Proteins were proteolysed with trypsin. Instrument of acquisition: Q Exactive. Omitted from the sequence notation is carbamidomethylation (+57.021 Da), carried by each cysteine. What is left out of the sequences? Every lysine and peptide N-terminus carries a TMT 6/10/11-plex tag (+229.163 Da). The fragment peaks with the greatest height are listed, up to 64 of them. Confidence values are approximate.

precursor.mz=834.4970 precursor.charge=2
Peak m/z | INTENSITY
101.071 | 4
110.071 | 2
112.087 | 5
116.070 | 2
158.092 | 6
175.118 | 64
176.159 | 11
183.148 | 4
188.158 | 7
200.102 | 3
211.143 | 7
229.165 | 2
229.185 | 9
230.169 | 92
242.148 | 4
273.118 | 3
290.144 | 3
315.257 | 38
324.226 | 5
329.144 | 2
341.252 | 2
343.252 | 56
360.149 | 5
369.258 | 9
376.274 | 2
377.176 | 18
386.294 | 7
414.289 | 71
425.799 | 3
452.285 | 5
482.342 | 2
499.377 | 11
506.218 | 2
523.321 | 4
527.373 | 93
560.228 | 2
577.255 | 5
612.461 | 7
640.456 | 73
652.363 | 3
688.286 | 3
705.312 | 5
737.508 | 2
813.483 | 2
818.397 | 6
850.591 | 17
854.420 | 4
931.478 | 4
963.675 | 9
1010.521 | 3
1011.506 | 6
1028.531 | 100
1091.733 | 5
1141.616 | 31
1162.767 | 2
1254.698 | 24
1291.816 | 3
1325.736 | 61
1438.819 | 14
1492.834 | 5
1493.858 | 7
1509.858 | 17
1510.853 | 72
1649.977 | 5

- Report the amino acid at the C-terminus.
  It is arginine (R).

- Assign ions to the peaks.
  y1 (175.12), y2 (290.14), y3 (377.18), y4 (506.22), y5 (577.26), y6 (705.31), y7 (818.40), y8 (931.48), y9 (1028.53), y10 (1141.62), y11 (1254.70), y12 (1325.74), b1 (343.25), b2 (414.29), b3 (527.37), b4 (640.46), b5 (737.51), b6 (850.59), b7 (963.68), b8 (1091.73), b9 (1162.77), b10 (1291.82), b12 (1493.86), y1-NH3 (158.09), y2-NH3 (273.12), y3-NH3 (360.15), y5-NH3 (560.23), y6-NH3 (688.29), y9-H2O (1010.52), y9-NH3 (1011.51), a1 (315.26), a2 (386.29), a3 (499.38), a4 (612.46), int. LP-CO (183.15), int. QA (200.10), int. LP (211.14), int. LQ (242.15), int. LLP (324.23), int. QAE (329.14), int. PLLQ (452.29), int. PLLQA (523.32), int. PLLQAE (652.36), imm Q (101.07), imm R-NH3 (112.09), intact tag (230.17)

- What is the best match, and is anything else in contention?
  * IALLPLLQAESDR, secure

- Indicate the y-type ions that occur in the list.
  y1, y2, y3, y4, y5, y6, y7, y8, y9, y10, y11 and y12.

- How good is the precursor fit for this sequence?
  Error in ppm: -1.6 (calculated m/z 834.4983).

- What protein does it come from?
  NADH dehydrogenase [ubiquinone] 1 alpha subcomplex subunit 13 (NEMVEDRAFT_v1g108313, A7S864), residues 67 to 79.